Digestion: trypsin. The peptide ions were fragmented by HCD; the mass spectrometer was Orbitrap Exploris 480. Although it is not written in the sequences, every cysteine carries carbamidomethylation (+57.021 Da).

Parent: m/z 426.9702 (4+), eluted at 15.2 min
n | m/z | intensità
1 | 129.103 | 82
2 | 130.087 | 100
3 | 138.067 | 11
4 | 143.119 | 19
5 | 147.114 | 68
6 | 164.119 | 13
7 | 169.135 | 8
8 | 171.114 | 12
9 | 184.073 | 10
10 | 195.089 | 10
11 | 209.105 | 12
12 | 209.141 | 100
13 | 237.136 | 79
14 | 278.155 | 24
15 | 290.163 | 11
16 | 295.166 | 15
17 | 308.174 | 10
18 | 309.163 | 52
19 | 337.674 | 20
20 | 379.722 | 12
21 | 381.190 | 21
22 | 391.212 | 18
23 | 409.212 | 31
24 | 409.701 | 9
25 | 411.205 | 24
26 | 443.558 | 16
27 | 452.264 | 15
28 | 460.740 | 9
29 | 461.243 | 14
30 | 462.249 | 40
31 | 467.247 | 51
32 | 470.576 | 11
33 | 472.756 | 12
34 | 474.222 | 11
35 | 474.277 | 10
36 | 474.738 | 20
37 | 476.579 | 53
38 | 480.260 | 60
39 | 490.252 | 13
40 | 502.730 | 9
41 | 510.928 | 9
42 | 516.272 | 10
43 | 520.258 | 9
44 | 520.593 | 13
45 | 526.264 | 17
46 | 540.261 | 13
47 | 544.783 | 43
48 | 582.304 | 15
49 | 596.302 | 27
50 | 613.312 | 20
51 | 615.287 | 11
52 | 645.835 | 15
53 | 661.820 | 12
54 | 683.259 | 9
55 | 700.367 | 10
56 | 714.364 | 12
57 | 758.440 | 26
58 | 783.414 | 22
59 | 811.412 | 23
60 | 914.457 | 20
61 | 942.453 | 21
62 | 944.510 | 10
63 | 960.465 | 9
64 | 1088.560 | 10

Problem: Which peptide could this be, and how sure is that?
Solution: HVATAHGSGEGARPVMK
Assignment confidence: high

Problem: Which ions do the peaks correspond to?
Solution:
* 147.11 = y1
* 278.16 = y2
* 474.28 = y4
* 758.44 = y7
* 379.72 = y7++
* 944.51 = y9
* 472.76 = y9++
* 516.27 = y10++
* 1088.56 = y11
* 544.78 = y11++
* 613.31 = y12++
* 409.21 = y12+++
* 490.25 = y15+++
* 237.14 = b2
* 308.17 = b3
* 480.26 = b5
* 309.16 = b6++
* 337.67 = b7++
* 381.19 = b8++
* 409.70 = b9++
* 474.22 = b10++
* 502.73 = b11++
* 411.21 = b13+++
* 443.56 = b14+++
* 714.36 = b15++
* 476.58 = b15+++
* 520.26 = b16+++
* 129.10 = y1-H2O
* 130.09 = y1-NH3
* 290.16 = b3-H2O
* 391.21 = b4-H2O
* 462.25 = b5-H2O
* 209.14 = a2
* 452.26 = a5
* 143.12 = int(VA-CO)
* 171.11 = int(VA)
* 195.09 = int(HG)
* 209.11 = int(AH)
* 520.59 = b16+++ isotope

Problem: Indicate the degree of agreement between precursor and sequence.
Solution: The theoretical value, m/z 426.9704, yields a relative error of -0.5 ppm.